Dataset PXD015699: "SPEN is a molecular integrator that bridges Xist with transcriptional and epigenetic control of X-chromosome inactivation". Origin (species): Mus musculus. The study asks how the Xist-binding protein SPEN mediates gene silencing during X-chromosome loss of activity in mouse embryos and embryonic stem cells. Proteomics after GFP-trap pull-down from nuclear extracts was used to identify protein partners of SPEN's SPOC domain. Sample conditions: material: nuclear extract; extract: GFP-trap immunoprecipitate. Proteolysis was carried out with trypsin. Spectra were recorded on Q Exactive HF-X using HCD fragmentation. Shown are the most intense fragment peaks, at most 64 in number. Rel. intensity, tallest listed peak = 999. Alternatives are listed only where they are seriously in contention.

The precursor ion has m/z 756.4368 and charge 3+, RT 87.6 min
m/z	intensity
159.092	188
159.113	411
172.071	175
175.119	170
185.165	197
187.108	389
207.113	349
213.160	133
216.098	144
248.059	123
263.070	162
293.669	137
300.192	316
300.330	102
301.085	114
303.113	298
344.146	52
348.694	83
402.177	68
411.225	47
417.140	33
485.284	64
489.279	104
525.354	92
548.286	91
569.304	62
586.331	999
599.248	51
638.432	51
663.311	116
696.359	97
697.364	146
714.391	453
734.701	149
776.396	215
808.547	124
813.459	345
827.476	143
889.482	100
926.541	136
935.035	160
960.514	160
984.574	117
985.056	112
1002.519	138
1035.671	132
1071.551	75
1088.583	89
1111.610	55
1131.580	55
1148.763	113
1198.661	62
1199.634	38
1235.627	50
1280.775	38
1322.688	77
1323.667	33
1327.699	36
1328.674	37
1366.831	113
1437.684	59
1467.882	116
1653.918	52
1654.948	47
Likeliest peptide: SVIVSQWTSMLQVVALHLKK, 0.99
PTMs: none
Theoretical neutral mass: 2266.2871 Da
Measured neutral mass: 2266.289 Da
Order not fixed by the main ion series: S1-V2, S5-Q6, S9-M10, Q12-V13, V14-A15, H17-K20
Peak annotations: a2 (159.113) | b2 (187.108) | b3 (300.192) | Imm-W (159.092) | y16 2+ (935.035) | y14 2+ (827.476) | y9 (1035.671) | y7 (808.547) | y17 2+ (984.574) | y13 (1467.882) | y12 (1366.831) | y10 (1148.763) | y4 (525.354) | SQW internal (402.177) | y5 (638.432)
Another precursor seems to contribute: NGMVEDWDSFQAILDHTYK (3+, m/z 757.01): b2 (172.071) | b3 (303.113) | y3 (411.225) | y4 (548.286) | y5 (663.311) | y6 (776.396) | y7 (889.482) | y8 (960.514) | y9 (1088.583) | y11 (1322.688)